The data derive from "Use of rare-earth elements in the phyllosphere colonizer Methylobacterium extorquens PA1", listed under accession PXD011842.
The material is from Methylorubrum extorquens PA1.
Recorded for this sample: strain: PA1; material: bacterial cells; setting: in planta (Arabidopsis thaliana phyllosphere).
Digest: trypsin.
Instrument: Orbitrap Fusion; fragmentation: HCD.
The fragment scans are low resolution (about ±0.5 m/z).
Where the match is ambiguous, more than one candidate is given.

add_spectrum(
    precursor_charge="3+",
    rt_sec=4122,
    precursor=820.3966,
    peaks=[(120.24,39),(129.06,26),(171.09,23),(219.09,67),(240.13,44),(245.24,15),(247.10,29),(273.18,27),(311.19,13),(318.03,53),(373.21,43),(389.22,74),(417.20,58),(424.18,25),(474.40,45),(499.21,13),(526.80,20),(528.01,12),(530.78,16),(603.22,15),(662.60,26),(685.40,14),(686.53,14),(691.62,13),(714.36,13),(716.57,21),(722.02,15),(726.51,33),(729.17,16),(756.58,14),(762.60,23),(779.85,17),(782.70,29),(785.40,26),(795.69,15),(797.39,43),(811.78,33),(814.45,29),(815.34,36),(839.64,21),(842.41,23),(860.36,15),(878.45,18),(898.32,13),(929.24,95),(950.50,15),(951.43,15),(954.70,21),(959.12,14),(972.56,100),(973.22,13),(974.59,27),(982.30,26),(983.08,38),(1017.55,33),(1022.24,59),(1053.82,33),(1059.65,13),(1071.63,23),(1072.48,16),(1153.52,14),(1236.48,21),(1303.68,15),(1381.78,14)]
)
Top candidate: VAFVVSTEGGMDIEQVAHDTPEK
Confidence: 99%
Mods: none
Intensity explained: 46%
Source protein: Succinate--CoA ligase [ADP-forming] subunit beta (sucC, A0A1S1P7B2)
Precursor neutral mass: 2458.168 Da
Annotated peaks: immonium F 120.24 | y1-18 129.06 | b2 171.09 | b3 318.03 | y3 373.21 | b4 417.20 | y4 474.40 | b11-18(2+) 530.78 | b6 603.22 | y12(2+) 691.62 | y6 726.51 | b15(2+) 782.70 | y14(2+) 785.40 | y7 797.39 | b8-18 815.34 | y16(2+) or y8-18 878.45 | y17(2+) 929.24 | y18(2+) 972.56 | y19(2+) 1022.24 | y20(2+) 1071.63 | y10 1153.52 | y12 1381.78